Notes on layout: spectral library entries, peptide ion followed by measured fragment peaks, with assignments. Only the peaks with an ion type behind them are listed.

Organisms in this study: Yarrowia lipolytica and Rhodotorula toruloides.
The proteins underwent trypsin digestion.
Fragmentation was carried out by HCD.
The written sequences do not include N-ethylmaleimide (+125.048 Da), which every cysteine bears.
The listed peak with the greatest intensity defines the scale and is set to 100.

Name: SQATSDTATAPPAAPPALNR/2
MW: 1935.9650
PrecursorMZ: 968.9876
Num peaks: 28
216.097 3 b2
287.134 3 b3
337.186 2 APPA internal
388.182 2 b4
458.186 1 b5-NH3
502.287 4 y10++
590.240 2 b6
667.387 30 y6
673.281 2 b7-H2O
691.289 2 b7
738.426 5 y7
744.315 4 b8-H2O
762.325 3 b8
845.361 4 b9-H2O
863.371 3 b9
906.513 5 y9
916.398 13 b10-H2O
934.410 8 b10
986.539 2 y10-NH3
1003.565 100 y10
1074.603 13 y11
1175.649 15 y12
1246.689 6 y13
1252.575 3 b14-H2O
1270.590 3 b14
1347.735 4 y14
1462.751 3 y15
1549.792 3 y16
Chance of being right: 99%

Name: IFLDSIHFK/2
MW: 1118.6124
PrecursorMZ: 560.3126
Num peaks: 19
110.071 3 H immonium
120.080 21 F immonium
147.112 4 y1
233.164 71 a2
261.159 42 b2
277.155 2 y2-NH3
285.134 3 HF internal
294.180 7 y2
430.237 7 y7++
431.240 10 y3
453.211 3 DSIH internal
489.270 2 b4
503.772 17 y8++
544.324 2 y4
631.356 14 y5
746.382 40 y6
826.448 2 b7
859.466 100 y7
1006.533 40 y8
Chance of being right: 99%

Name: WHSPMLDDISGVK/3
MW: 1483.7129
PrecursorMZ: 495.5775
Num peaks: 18
129.101 6 y1-H2O
147.112 8 y1
201.122 6 IS internal
229.117 7 LD internal
303.201 9 y3
324.144 26 b2
390.234 40 y4
411.176 13 b3
503.318 25 y5
611.272 7 b11-H2O++
618.345 37 y6
621.259 9 b5-H2O
639.269 73 b5
715.357 6 y7-H2O
733.372 100 y7
752.352 9 b6
846.454 32 y8
982.407 12 b8
Chance of being right: 99%

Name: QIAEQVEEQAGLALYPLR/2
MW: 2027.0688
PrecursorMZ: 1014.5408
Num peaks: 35
175.119 10 y1
201.087 16 AE internal
214.155 33 a2
242.150 20 b2
296.162 10 b3-NH3
313.188 13 b3
329.146 18 AEQ internal
385.257 78 y3
424.218 7 b4-H2O
425.206 11 b4-NH3
442.233 14 b4
548.322 54 y4
553.265 17 b5-NH3
570.287 9 b5
652.332 23 b6-NH3
661.405 25 y5
669.356 13 b6
732.446 41 y6
798.404 7 b7
845.535 8 y7
902.549 62 y8
973.586 45 y9
1005.540 79 precursor-H2O++
1055.504 13 b9
1101.645 40 y10
1109.516 10 b10-NH3
1126.537 9 b10
1230.688 39 y11
1359.734 100 y12
1367.670 11 b13
1458.800 51 y13
1569.817 8 y14-NH3
1586.857 22 y14
1715.898 21 y15
1786.936 26 y16
Chance of being right: 99%